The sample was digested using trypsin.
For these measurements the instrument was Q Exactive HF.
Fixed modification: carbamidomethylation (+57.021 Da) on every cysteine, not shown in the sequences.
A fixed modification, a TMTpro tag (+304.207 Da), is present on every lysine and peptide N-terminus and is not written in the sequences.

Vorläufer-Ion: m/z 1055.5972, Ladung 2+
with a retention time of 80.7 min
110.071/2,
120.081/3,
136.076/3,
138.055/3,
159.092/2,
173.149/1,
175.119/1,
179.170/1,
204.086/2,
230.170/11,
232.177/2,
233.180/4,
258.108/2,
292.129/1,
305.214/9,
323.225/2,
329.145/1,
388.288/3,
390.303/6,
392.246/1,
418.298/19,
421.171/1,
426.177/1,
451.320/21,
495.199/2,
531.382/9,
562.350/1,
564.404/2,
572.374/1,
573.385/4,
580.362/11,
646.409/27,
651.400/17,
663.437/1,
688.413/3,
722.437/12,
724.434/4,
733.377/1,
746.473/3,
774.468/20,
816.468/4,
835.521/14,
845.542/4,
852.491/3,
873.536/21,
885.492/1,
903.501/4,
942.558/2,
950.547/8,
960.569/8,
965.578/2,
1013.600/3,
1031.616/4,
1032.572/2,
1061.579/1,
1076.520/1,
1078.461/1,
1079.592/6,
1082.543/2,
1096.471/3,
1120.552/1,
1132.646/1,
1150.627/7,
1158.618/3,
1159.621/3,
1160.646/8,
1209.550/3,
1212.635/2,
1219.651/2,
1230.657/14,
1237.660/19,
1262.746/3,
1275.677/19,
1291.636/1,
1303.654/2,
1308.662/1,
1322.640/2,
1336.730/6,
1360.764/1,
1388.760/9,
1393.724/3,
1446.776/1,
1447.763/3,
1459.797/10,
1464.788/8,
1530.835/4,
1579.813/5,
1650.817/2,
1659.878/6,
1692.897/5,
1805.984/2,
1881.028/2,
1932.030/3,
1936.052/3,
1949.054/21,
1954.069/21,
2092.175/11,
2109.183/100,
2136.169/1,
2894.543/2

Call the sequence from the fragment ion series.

A neutral mass of 2109.180 Da follows from the precursor at m/z 1055.5972 with charge 2+.

Stepping through the y ions from the C-terminus, beginning from water plus a proton (19.018):
y1 451.320: +432.302 = K(+304.21)
y2 580.362: +129.042 = E
y3 651.400: +71.038 = A
y4 722.437: +71.037 = A
y5 835.521: +113.084 = L/I
y6 950.547: +115.026 = D
y7 1079.592: +129.045 = E
y8 1150.627: +71.035 = A
y9 1237.660: +87.033 = S
y10 1336.730: +99.070 = V
y11 1464.788: +128.058 = Q
y12 1579.813: +115.025 = D
y13 1692.897: +113.084 = L/I
Difference between MH+ and the last y ion: 417.29 = L/I with the terminal +304.21

For the b series, read from the N-terminus and start from a proton (1.007):
b1 418.298: +417.291 = L/I with the terminal +304.21
b2 531.382: +113.084 = L/I
b3 646.409: +115.027 = D
b4 774.468: +128.059 = Q
b5 873.536: +99.068 = V
b6 960.569: +87.033 = S
b8 1160.646: +200.077 = tentatively A + E, order unknown
b9 1275.677: +115.031 = D
b10 1388.760: +113.083 = L/I
b11 1459.797: +71.037 = A
b12 1530.835: +71.038 = A
b13 1659.878: +129.043 = E
What remains between the final b ion and the whole peptide (MH+, less water)? 432.30 = K(+304.21)

The peptide that matches is LLDQVSAEDLAAEK, with a calculated mass of 2109.181 Da. These steps cannot tell L from I.

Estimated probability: 99%
Marked peaks: 305.214 -> tag ion; 390.303 -> a1; 418.298 -> b1; 451.320 -> y1; 531.382 -> b2; 562.350 -> y2-H2O; 580.362 -> y2; 646.409 -> b3; 651.400 -> y3; 722.437 -> y4; 746.473 -> a4; 774.468 -> b4; 835.521 -> y5; 845.542 -> a5; 873.536 -> b5; 942.558 -> b6-H2O; 950.547 -> y6; 960.569 -> b6; 1013.600 -> b7-H2O; 1061.579 -> y7-H2O; 1079.592 -> y7; 1132.646 -> a8; 1150.627 -> y8; 1160.646 -> b8; 1219.651 -> y9-H2O; 1237.660 -> y9; 1275.677 -> b9; 1336.730 -> y10; 1360.764 -> a10; 1388.760 -> b10; 1446.776 -> y11-H2O; 1447.763 -> y11-NH3; 1459.797 -> b11; 1464.788 -> y11; 1530.835 -> b12; 1579.813 -> y12; 1659.878 -> b13; 1692.897 -> y13